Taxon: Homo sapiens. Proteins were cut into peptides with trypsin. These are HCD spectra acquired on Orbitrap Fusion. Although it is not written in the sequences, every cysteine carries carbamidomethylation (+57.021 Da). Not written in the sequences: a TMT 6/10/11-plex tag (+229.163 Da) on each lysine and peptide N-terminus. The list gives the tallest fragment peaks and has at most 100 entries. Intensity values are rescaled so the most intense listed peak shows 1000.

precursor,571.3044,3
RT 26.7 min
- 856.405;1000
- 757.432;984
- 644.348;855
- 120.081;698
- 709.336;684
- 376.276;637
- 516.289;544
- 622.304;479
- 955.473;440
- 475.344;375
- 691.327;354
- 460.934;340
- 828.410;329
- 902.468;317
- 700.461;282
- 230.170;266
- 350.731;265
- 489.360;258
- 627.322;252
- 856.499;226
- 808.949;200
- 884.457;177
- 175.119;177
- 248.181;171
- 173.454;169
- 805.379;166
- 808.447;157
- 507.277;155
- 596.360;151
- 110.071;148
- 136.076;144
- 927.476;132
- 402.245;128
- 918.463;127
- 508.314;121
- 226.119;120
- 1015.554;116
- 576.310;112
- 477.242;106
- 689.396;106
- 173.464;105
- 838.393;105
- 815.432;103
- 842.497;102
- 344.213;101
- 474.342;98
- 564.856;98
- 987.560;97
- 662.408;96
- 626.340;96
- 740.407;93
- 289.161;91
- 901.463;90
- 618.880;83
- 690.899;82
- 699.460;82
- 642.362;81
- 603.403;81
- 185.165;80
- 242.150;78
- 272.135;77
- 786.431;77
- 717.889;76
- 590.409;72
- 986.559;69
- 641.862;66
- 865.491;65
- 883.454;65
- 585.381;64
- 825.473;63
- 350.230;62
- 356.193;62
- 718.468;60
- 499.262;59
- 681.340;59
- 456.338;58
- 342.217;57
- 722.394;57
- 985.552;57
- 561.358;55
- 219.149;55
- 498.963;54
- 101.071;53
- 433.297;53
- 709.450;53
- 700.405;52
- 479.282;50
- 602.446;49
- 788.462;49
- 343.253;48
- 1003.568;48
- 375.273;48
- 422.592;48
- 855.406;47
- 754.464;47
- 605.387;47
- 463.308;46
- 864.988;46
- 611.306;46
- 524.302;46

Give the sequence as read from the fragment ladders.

At charge 3+, a precursor m/z of 571.3044 gives a neutral mass of 1710.891 Da.

Stepping through the y ions from the C-terminus, beginning from water plus a proton (19.018):
y1 175.119: +156.101 = R
y2 289.161: +114.042 = N
y3 402.245: +113.084 = L/I
y4 516.289: +114.044 = N
y5 644.348: +128.059 = Q
y6 757.432: +113.084 = L/I
y7 856.499: +99.067 = V
y8 1003.568: +147.069 = F
Remaining mass between the last y ion and MH+: 708.33 = an unread stretch

b-ion series, N-terminus onward, starting at 1.007 (a proton):
b1 344.213: +343.206 = N with the terminal +229.16
b2 507.277: +163.064 = Y
b3 622.304: +115.027 = maybe D
b4 709.336: +87.032 = S
b5 856.405: +147.069 = F
b6 955.473: +99.068 = V

Putting the steps together: NY{115.027}SFVLQNLNR. This is not a full sequence. L = Leu or Ile.

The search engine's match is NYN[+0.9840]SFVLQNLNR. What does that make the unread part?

N[+0.9840] weighs 115.027, for the gap of 115.027.
The peptide's calculated mass is 1710.889 Da.

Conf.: very high
Assignments: 175.12 y(1) | 289.16 y(2) | 402.25 y(3) | 516.29 y(4) | 644.35 y(5) | 757.43 y(6) | 856.50 y(7) | 1003.57 y(8) | 344.21 b(1) | 507.28 b(2) | 622.30 b(3) | 709.34 b(4) | 856.41 b(5) | 955.47 b(6) | 272.14 y(2)-NH3 | 499.26 y(4)-NH3 | 627.32 y(5)-NH3 | 740.41 y(6)-NH3 | 691.33 b(4)-H2O | 838.39 b(5)-H2O | 479.28 a(2) | 681.34 a(4) | 828.41 a(5) | 927.48 a(6) | 242.15 int LQ | 356.19 int LQN | 101.07 Q immonium | 120.08 F immonium | 136.08 Y immonium | 230.17 intact tag